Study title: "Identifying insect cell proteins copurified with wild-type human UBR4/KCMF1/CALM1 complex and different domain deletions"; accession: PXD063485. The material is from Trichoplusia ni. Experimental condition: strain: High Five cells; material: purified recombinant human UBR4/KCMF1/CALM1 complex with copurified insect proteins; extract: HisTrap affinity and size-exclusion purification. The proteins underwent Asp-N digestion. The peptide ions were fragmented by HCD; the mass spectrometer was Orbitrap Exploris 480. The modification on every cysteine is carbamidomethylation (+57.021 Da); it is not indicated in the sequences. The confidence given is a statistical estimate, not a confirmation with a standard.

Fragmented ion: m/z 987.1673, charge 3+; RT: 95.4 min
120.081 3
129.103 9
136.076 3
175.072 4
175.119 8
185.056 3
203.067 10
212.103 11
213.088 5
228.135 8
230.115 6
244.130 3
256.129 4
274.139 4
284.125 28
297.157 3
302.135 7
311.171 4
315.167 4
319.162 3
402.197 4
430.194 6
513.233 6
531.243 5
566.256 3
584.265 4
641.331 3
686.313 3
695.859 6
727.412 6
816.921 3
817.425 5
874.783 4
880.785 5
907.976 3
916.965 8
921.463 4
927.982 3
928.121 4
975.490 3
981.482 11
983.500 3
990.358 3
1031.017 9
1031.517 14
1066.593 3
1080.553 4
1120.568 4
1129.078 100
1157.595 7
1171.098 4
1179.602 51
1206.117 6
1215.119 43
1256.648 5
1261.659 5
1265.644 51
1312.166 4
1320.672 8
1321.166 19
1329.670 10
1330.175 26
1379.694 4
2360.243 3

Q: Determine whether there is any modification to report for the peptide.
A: No modifications to list.

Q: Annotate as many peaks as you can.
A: 136.076 immonium Y | 175.072 a2+ | 175.119 y1+ | 185.056 b2-H2O+ | 203.067 b2+ | 212.103 int GPG | 228.135 int VQ | 230.115 int QT | 274.139 a3+ | 284.125 b3-H2O+ | 297.157 int SVQ-H2O | 302.135 b3+ | 311.171 int GPGV | 315.167 int SVQ | 402.197 a4+ | 430.194 b4+ | 513.233 b5-H2O+ | 531.243 b5+ | 584.265 b6-H2O+ | 695.859 y12++ | 727.412 y7+ | 816.921 y14++ | 817.425 y14++ 13C | 916.965 y16++ | 981.482 y17++ | 1031.017 y18++ | 1031.517 y18++ 13C | 1080.553 y19++ | 1120.568 y20-NH3++ | 1129.078 y20++ | 1171.098 y21-NH3++ | 1179.602 y21++ | 1206.117 y22-H2O++ | 1215.119 y22++ | 1256.648 y23-H2O++ | 1261.659 y11+ | 1265.644 y23++ | 1320.672 y24-H2O++ | 1321.166 y24-NH3++ | 1329.670 y24++ | 1330.175 y24++ 13C

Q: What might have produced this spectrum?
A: DSVQTATPVVEAELEEQYSRGPGVLER, 90%

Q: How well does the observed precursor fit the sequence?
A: Referenced to the computed m/z of 987.1596, the error is +7.8 ppm.